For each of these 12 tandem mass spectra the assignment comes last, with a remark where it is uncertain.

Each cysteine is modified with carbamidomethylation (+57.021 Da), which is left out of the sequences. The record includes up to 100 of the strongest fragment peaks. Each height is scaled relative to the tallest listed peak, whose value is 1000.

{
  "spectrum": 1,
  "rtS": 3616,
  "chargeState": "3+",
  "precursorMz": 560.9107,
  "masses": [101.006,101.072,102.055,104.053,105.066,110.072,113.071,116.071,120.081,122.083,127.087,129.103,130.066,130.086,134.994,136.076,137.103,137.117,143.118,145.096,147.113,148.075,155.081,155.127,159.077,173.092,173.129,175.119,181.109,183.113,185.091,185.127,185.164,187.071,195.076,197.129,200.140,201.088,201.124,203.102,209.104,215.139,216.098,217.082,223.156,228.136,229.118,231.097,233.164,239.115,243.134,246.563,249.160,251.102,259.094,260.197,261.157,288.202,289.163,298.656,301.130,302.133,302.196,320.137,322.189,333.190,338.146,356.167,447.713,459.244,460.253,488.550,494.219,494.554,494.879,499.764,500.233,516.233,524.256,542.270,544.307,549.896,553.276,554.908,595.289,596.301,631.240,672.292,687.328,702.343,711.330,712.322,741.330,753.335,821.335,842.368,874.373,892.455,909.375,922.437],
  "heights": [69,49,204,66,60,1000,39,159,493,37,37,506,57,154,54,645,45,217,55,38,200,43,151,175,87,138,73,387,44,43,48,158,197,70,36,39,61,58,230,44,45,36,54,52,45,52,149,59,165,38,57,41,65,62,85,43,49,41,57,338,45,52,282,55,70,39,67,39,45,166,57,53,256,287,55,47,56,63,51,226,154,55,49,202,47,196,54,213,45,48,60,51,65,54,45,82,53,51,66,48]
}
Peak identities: 102.055 a1, 104.053 imm M, 110.072 imm H, 120.081 imm F, 173.092 a2, 175.119 y1, 201.088 b2, 298.656 y4++, 302.133 internal-DSV, 320.137 b3-H2O, 322.189 y2, 338.146 b3, 356.167 y5++, 459.244 y3, 494.219 y12+++, 494.554 y12+++ isotope, 554.908 p-H2O+++, 596.301 y4, 672.292 y11++, 711.330 y5, 821.335 b8-H2O, 842.368 y6
Candidate sequences:
  EAHAEDSVMDHHFR, 99%
Bonds covered: 8 of 13

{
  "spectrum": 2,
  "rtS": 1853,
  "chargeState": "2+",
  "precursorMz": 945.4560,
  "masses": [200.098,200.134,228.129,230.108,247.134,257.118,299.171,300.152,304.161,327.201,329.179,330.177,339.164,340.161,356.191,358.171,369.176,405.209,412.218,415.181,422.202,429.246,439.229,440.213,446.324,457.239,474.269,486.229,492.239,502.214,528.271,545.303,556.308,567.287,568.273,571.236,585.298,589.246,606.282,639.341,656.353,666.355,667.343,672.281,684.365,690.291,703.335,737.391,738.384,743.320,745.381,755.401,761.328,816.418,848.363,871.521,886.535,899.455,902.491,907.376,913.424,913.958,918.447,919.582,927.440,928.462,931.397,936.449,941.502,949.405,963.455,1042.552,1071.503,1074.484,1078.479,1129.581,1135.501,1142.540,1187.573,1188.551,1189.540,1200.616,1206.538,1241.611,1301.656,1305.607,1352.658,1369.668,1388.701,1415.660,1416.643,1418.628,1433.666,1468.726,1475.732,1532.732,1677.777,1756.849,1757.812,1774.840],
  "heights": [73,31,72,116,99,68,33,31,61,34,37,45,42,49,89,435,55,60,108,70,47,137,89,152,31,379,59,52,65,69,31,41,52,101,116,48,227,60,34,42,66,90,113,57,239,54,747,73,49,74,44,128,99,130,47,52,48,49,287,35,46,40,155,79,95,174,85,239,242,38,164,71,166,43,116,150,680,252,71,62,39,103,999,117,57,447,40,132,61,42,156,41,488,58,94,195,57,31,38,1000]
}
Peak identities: 299.171 internal-AQV, 304.161 y2, 327.201 internal-VQV, 330.177 a4, 340.161 b4-H2O, 356.191 internal-QVQ, 358.171 b4, 405.209 y3, 412.218 internal-LPNS, 429.246 a5, 439.229 b5-H2O, 440.213 b5-NH3, 457.239 b5, 492.239 y4, 567.287 b6-H2O, 568.273 b6-NH3, 585.298 b6, 606.282 y5, 666.355 b7-H2O, 667.343 b7-NH3, 684.365 b7, 703.335 y6, 737.391 b8-H2O, 755.401 b8, 816.418 y7, 899.455 y8-CH4SO, 936.449 p-H2O++, 963.455 y8, 1071.503 y10-CH4SO, 1074.484 b11, 1078.479 y9, 1135.501 y10, 1142.540 y11-CH4SO, 1187.573 b12, 1206.538 y11, 1241.611 y12-CH4SO, 1305.607 y12, 1369.668 y13-CH4SO, 1415.660 y13-H2O, 1416.643 y13-NH3, 1433.666 y13, 1468.726 y14-CH4SO, 1532.732 y14
Candidate sequences:
  TGAQVQVAGDM(+15.99)LPNSTER, 99%
Bonds covered: 13 of 17

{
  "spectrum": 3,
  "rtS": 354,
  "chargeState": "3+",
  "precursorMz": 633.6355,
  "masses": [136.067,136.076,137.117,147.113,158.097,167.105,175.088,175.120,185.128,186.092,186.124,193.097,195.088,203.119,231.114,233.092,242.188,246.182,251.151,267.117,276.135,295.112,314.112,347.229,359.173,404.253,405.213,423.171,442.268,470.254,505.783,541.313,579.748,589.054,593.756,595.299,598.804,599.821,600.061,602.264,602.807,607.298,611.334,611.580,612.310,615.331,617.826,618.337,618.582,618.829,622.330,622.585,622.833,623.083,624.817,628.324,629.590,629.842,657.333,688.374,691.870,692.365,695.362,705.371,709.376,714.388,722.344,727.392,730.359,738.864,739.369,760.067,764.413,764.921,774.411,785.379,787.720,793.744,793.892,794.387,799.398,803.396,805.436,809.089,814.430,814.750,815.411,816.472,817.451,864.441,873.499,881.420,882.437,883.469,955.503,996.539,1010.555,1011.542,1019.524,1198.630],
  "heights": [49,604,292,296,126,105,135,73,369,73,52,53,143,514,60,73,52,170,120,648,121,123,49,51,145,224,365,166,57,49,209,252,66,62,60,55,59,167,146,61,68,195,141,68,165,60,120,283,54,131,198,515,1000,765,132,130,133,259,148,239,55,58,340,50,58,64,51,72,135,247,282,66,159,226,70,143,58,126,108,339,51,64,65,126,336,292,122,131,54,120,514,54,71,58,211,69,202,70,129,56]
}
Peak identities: 136.076 imm Y, 147.113 y1, 231.114 b2-CH4SO, 246.182 y2, 267.117 a2, 295.112 b2, 347.229 y3, 359.173 b3-CH4SO, 404.253 y4, 423.171 b3, 470.254 internal-HGKF, 505.783 y9++, 541.313 y5, 599.821 y11++, 657.333 y12++, 688.374 y6, 730.359 y13-NH3++, 738.864 y13++, 739.369 y13++ isotope, 793.892 y14-H2O++, 794.387 y14-NH3++, 816.472 y7, 873.499 y8, 1010.555 y9, 1198.630 y11
Candidate sequences:
  M(+15.99)FQYDSTHGKFHGTVK, 99%
Bonds covered: 13 of 15

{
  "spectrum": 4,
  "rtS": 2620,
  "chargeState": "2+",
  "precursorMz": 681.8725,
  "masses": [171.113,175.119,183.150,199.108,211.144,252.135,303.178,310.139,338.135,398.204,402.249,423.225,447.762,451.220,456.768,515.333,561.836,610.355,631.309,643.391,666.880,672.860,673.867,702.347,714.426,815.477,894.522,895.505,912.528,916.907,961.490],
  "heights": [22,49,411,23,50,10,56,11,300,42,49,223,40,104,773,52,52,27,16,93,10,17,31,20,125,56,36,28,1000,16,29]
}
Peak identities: 171.113 internal-PT-CO, 175.119 y1, 183.150 internal-PI-CO, 199.108 internal-PT, 211.144 internal-PI, 303.178 y2, 310.139 a3, 338.135 b3, 398.204 internal-PTAQ, 402.249 y3, 423.225 a4, 447.762 y8-H2O++, 451.220 b4, 456.768 y8++, 515.333 y4, 561.836 y10++, 610.355 internal-PTAQLV, 631.309 b6-H2O, 643.391 y5, 702.347 b7-H2O, 714.426 y6, 815.477 y7, 894.522 y8-H2O, 895.505 y8-NH3, 912.528 y8
Candidate sequences:
  (-17.03)-QEPIPTAQLVQR, 99%
Bonds covered: 10 of 11

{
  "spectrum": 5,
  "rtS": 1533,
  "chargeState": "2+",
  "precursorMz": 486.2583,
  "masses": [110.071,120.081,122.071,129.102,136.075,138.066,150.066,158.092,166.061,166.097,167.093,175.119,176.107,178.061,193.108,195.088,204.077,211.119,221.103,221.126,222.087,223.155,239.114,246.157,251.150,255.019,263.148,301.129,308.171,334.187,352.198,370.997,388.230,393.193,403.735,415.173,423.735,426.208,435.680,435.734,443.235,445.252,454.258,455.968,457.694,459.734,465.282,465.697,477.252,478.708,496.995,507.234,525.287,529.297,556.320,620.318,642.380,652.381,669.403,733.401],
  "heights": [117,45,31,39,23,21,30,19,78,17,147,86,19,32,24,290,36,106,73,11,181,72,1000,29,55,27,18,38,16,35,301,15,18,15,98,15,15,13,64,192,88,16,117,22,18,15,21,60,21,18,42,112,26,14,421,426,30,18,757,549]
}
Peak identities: 110.071 imm H, 158.092 y1-NH3, 175.119 y1, 211.119 a2, 221.103 b2-H2O, 223.155 internal-HI-CO, 239.114 b2, 246.157 y2, 251.150 internal-HI, 334.187 b3-H2O, 352.198 b3, 393.193 y3, 403.735 y7-CH4SO++, 435.734 y7++, 443.235 y4-CH4SO, 454.258 p-CH4SO++, 465.282 b4, 477.252 p-H2O++, 507.234 y4, 556.320 y5-CH4SO, 620.318 y5, 669.403 y6-CH4SO, 733.401 y6
Candidate sequences:
  THILNM(+15.99)AR, 99%
Bonds covered: 7 of 7

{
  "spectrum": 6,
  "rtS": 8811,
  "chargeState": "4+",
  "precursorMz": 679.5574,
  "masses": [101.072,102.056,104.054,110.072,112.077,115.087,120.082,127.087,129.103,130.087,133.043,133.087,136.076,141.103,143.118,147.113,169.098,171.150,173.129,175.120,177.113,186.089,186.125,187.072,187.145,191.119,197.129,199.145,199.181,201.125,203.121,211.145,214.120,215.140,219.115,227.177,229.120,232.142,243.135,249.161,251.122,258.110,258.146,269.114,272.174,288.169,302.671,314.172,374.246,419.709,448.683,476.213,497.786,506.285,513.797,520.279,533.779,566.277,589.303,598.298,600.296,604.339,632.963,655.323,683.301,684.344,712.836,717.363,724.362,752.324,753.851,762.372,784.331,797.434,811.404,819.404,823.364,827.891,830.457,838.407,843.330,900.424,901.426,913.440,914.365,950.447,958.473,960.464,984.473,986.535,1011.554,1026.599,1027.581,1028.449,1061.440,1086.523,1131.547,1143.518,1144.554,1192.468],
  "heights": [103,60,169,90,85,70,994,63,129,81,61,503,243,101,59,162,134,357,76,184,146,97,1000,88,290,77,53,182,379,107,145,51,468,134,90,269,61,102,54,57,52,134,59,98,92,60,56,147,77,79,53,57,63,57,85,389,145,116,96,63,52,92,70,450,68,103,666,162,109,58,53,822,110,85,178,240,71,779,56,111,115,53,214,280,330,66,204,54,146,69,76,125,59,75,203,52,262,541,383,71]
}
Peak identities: 102.056 imm E, 104.054 imm M, 110.072 imm H, 120.082 imm F, 133.043 imm C(cam), 136.076 imm Y, 175.120 y1, 187.145 a2, 197.129 b2-H2O, 215.140 b2, 302.671 y4++, 314.172 internal-EAI, 448.683 b8-H2O++, 533.779 y8++, 589.303 y9-H2O++, 598.298 y9++, 604.339 y4, 655.323 y10++, 683.301 b6, 712.836 y11++, 753.851 y12-NH3++, 762.372 y12++, 827.891 y13++, 843.330 b7, 901.426 y14++, 914.365 b8, 1061.440 b9, 1192.468 b10
Candidate sequences:
  TLEHSDCAFMVDNEAIYDICRR, 99%
Bonds covered: 12 of 21

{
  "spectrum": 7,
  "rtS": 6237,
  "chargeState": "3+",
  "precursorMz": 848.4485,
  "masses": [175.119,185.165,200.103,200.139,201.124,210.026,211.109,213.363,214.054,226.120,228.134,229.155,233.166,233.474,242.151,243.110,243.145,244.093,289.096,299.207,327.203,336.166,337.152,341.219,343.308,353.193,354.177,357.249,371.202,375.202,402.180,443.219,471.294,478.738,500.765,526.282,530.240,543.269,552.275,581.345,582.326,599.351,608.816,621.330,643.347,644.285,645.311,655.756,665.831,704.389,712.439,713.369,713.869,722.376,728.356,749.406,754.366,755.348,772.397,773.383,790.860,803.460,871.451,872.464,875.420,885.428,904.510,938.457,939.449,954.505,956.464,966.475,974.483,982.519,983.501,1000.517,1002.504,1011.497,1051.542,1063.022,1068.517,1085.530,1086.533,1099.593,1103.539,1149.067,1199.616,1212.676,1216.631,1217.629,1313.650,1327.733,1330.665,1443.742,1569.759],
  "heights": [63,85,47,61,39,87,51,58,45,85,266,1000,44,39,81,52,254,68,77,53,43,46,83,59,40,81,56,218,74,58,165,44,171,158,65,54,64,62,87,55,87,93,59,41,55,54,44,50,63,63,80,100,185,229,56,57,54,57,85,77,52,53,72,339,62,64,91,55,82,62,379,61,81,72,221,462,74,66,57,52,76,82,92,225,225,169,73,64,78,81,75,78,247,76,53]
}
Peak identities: 200.139 internal-LN-CO, 201.124 a2, 211.109 b2-H2O, 228.134 internal-LN, 229.155 y2, 242.151 internal-IQ, 243.110 internal-QN, 243.145 internal-NK, 244.093 internal-EN, 289.096 internal-QC, 327.203 internal-NLV, 341.219 internal-LNL, 357.249 y3, 371.202 internal-QNK, 375.202 internal-FLN, 402.180 internal-QCI, 443.219 b8++, 471.294 y4, 478.738 b9++, 500.765 y8++, 530.240 internal-QCIQ, 543.269 b10-H2O++, 552.275 b10++, 582.326 y5-NH3, 599.351 y5, 608.816 b11++, 665.831 b12++, 712.439 y6, 713.369 b13-H2O++, 713.869 b13-NH3++, 722.376 b13++, 754.366 b7-NH3, 872.464 y7, 885.428 b8, 938.457 b9-H2O, 939.449 b9-NH3, 956.464 b9, 983.501 y8-NH3, 1000.517 y8, 1085.530 b10-H2O, 1086.533 b10-H2O isotope, 1099.593 y9, 1103.539 b10, 1149.067 b20-NH3++, 1212.676 y10, 1216.631 b11, 1217.629 b11 isotope, 1313.650 b12-NH3, 1330.665 b12, 1443.742 b13
Candidate sequences:
  EVKGDLENAFLNLVQCIQNKPL at M+1, 90%
Bonds covered: 13 of 21

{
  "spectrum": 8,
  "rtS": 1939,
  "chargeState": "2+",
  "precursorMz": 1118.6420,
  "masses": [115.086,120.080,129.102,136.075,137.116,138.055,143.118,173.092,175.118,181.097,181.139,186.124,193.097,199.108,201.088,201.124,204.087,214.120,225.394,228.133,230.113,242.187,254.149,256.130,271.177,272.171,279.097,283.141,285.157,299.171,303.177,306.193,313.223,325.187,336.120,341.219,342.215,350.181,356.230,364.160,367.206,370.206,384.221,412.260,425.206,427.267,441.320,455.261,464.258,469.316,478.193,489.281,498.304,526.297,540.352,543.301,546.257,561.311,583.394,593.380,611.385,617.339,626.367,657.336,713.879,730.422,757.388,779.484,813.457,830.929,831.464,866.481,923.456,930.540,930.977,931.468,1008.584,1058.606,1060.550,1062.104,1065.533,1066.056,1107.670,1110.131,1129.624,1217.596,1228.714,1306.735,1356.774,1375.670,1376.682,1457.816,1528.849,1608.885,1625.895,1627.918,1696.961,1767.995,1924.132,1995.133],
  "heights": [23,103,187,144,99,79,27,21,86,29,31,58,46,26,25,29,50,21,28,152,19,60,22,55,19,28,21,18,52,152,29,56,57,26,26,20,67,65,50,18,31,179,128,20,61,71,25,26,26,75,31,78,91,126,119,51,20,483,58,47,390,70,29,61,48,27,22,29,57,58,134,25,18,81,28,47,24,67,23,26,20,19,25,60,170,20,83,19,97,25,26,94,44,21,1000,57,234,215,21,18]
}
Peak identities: 173.092 internal-AT, 175.118 y1, 201.124 internal-VT, 228.133 internal-QV, 230.113 internal-TQ, 242.187 b2, 299.171 internal-QVA, 303.177 y2, 313.223 b3, 356.230 internal-KAGV, 441.320 a5, 469.316 b5, 489.281 y4, 540.352 b6, 583.394 a7, 593.380 b7-H2O, 611.385 b7, 617.339 y5, 730.422 y6, 779.484 b9, 813.457 y15++, 831.464 y7, 930.540 y8, 1008.584 b11, 1058.606 y9, 1062.104 y21++, 1107.670 b12, 1110.131 p-NH3++, 1129.624 y10, 1228.714 y11, 1306.735 b14, 1356.774 y12, 1457.816 y13, 1528.849 y14, 1608.885 y15-NH3, 1625.895 y15, 1696.961 y16, 1767.995 y17, 1995.133 y20
Candidate sequences:
  LKAGVAAPATQVAQVTLQSVQR, 99%
Bonds covered: 19 of 21

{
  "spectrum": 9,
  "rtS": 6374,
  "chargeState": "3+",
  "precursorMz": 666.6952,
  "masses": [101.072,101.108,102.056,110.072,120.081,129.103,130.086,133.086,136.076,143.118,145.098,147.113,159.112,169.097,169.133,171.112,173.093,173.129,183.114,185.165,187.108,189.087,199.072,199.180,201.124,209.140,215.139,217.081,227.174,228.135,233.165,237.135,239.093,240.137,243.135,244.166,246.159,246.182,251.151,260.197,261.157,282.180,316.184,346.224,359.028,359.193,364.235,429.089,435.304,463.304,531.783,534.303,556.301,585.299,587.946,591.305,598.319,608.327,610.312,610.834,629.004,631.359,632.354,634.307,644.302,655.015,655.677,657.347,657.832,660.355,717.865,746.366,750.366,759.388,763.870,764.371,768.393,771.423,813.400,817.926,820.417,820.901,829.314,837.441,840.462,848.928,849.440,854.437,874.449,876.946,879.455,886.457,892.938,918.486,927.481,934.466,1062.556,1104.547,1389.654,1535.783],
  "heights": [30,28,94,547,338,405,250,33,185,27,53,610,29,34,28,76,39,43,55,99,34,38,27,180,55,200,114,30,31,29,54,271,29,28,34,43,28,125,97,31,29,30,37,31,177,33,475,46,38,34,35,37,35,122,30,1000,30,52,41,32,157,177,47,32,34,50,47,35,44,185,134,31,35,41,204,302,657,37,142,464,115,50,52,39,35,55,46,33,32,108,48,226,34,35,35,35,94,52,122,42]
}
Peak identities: 101.108 imm K, 102.056 imm E, 110.072 imm H, 129.103 y1-H2O, 130.086 y1-NH3, 147.113 y1, 173.129 internal-VT-CO, 183.114 internal-VT-H2O, 189.087 internal-TD-CO, 199.072 internal-TD-H2O, 199.180 a2, 201.124 internal-VT, 209.140 internal-HV-CO, 215.139 internal-EL-CO, 217.081 internal-TD, 227.174 b2, 237.135 internal-HV, 243.135 internal-EL, 246.182 y2, 251.151 internal-LH, 346.224 b3-H2O, 364.235 b3, 463.304 b4, 531.783 y9++, 591.305 y16+++, 629.004 y17+++, 660.355 y12++, 717.865 y13++, 759.388 y14-H2O++, 768.393 y14++, 817.926 y15++, 820.417 b15++, 837.441 b8, 876.946 b16++, 886.457 y16++, 934.466 y17-NH3++, 1062.556 y9, 1535.783 y14
Candidate sequences:
  LLHVTDTGVGMTREELVK, 99%
Bonds covered: 11 of 17

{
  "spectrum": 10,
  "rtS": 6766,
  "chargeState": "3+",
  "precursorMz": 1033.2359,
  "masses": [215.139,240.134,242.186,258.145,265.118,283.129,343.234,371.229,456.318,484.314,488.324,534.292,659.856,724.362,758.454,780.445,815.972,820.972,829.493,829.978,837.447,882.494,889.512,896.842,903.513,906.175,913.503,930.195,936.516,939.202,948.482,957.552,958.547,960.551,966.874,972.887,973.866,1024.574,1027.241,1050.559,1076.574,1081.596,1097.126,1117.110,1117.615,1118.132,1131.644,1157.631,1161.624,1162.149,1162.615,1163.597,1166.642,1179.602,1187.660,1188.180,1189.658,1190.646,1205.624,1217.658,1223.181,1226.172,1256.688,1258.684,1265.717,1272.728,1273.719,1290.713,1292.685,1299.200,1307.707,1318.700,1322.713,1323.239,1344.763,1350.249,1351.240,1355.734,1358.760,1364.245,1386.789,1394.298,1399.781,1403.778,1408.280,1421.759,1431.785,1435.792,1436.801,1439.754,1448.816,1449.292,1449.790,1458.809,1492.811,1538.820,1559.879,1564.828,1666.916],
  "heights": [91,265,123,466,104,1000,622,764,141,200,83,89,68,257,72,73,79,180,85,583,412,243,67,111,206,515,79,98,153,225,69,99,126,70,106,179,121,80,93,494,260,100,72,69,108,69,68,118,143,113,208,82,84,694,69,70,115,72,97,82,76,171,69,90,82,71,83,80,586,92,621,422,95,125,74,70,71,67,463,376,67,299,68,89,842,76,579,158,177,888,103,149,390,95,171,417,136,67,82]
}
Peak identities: 240.134 b3-H2O, 242.186 internal-LK, 258.145 b3, 265.118 y2-H2O, 283.129 y2, 343.234 a4, 371.229 b4, 456.318 a5, 484.314 b5, 488.324 internal-LKVF, 659.856 b12++, 724.362 y6, 780.445 b14++, 820.972 b15-H2O++, 829.978 b15++, 837.447 y7, 903.513 b16++, 936.516 y8, 1024.574 b18++, 1027.241 p-H2O+++, 1050.559 y9, 1081.596 b19++, 1097.126 y19++, 1162.615 b10, 1179.602 y10, 1217.658 y21-NH3++, 1226.172 y21++, 1265.717 b22++, 1290.713 a12, 1292.685 y11, 1307.707 y22++, 1318.700 b12, 1323.239 b23++, 1350.249 b24-NH3++, 1355.734 y23-NH3++, 1358.760 b24++, 1364.245 y23++, 1399.781 b25-NH3++, 1408.280 b25++, 1431.785 b13, 1439.754 y12, 1449.292 y25++, 1449.790 y25++ isotope, 1458.809 b26++, 1492.811 y26++, 1538.820 y13, 1559.879 b14, 1666.916 y14
Candidate sequences:
  ISGLIYEETRGVLKVFLENVIRDAVTY, 99%
Bonds covered: 23 of 26

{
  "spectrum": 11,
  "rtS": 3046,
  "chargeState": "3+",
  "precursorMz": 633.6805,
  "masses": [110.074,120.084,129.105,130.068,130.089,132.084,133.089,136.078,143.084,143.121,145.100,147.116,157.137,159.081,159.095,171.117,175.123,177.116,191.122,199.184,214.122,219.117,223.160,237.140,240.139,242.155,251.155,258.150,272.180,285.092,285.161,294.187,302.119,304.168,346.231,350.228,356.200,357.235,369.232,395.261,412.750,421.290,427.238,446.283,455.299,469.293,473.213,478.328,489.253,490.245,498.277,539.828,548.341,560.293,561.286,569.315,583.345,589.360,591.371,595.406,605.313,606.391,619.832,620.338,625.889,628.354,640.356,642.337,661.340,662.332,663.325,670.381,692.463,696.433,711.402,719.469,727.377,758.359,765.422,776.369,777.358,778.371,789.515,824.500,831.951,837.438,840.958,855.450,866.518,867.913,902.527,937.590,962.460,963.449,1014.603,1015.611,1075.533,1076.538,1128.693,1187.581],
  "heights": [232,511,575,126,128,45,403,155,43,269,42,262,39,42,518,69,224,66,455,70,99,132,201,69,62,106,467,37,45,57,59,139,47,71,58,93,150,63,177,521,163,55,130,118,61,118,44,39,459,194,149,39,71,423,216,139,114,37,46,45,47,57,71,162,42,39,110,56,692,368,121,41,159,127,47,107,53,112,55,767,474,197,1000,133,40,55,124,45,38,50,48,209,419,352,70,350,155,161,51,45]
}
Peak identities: 356.200 b3, 412.750 b7++, 469.293 b8++, 473.213 y8-NH3++, 670.381 b11++, 696.433 b6, 824.500 b7, 937.590 b8, 1075.533 y9, 1076.538 y9 isotope
Candidate sequences:
  (+43.01)-GVRVKLQIWDTAGQER, 80%

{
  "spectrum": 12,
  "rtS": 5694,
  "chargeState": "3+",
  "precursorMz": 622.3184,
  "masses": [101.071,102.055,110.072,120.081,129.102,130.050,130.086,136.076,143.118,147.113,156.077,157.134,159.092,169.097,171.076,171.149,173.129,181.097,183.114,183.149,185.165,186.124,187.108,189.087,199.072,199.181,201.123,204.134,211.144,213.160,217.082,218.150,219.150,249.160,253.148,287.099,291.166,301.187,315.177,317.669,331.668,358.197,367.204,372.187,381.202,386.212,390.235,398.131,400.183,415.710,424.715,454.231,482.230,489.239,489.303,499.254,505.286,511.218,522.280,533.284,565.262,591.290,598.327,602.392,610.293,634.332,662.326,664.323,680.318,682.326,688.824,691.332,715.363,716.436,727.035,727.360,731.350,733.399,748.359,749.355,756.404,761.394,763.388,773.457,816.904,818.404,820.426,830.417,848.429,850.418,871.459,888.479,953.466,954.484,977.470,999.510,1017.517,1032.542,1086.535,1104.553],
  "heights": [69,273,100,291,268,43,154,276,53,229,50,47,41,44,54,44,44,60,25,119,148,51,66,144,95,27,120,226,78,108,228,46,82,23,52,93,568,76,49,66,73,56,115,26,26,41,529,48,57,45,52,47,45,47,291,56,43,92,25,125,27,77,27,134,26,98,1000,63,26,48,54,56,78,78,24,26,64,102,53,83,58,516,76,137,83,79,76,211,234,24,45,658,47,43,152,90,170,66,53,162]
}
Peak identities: 102.055 imm E, 120.081 imm F, 129.102 y1-H2O, 130.086 y1-NH3, 147.113 y1, 185.165 internal-LV-CO, 186.124 y2-H2O, 187.108 y2-NH3, 189.087 internal-SE-CO, 199.072 internal-SE-H2O, 204.134 y2, 213.160 internal-LV, 217.082 internal-SE, 287.099 internal-N(+0.98)GN, 291.166 y3, 315.177 b3, 331.668 b6++, 381.202 b7++, 386.212 b4, 390.235 y4, 400.183 internal-N(+0.98)GNL, 415.710 b8-H2O++, 424.715 b8++, 489.239 b9++, 489.303 y5, 505.286 a5, 533.284 b5, 602.392 y6, 634.332 a6, 662.326 b6, 680.318 b13-NH3++, 688.824 b13++, 716.436 y7, 733.399 a7, 761.394 b7, 773.457 y8, 820.426 a8, 830.417 b8-H2O, 848.429 b8, 871.459 y9-NH3, 888.479 y9, 977.470 b9, 999.510 y10-H2O, 1017.517 y10, 1086.535 y11-H2O, 1104.553 y11
Candidate sequences:
  ASRAFEVSEN(+0.98)GNLVVSGK, 99%
Bonds covered: 15 of 17

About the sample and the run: The sample originates from Homo sapiens. Fragment ions were generated by HCD.